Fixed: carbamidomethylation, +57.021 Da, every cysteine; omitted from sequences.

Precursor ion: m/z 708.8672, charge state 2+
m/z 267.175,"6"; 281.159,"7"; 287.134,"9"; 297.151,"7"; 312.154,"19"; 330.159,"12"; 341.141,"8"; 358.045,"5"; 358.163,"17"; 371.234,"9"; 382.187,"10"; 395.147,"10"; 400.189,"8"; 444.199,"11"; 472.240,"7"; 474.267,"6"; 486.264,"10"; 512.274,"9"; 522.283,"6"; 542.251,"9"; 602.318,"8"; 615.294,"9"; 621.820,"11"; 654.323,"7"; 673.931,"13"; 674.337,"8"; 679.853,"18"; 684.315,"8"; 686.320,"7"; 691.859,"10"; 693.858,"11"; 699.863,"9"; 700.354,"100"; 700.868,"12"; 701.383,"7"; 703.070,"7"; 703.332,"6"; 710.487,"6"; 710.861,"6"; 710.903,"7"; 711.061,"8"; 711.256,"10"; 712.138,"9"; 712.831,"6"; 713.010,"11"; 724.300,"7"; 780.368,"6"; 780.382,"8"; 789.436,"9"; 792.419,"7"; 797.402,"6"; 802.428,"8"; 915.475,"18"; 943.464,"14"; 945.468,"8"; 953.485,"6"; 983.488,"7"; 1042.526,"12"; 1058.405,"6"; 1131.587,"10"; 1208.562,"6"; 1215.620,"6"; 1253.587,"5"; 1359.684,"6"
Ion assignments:
mz,ion
287.134,y2-NH3
312.154,internal ELS-H2O
330.159,internal ELS
358.163,y3-NH3
371.234,a3
472.240,b8 2+
474.267,y4
486.264,b4
602.318,y5
615.294,b5
621.820,b11 2+
684.315,b6-H2O
699.863,precursor-H2O 2+
700.354,precursor-NH3 2+
797.402,b7-H2O
802.428,y7
915.475,a8
943.464,b8
1042.526,b9
1131.587,y10
Possible sequences:
1) RELSESLQVAER 0.99
Modified residues: none | Formula: C58H101N19O22 | Calculated mass: 1415.7369 Da | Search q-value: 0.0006 | Measured neutral mass: 1415.720 Da | Order not shown by the fragments: R1-E2, L3-S4, S6-L7, A10-E11

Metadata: Experimental condition: organism: Macaca fascicularis; material: sperm. The enzyme used for digestion was trypsin. Instrument | timsTOF Pro.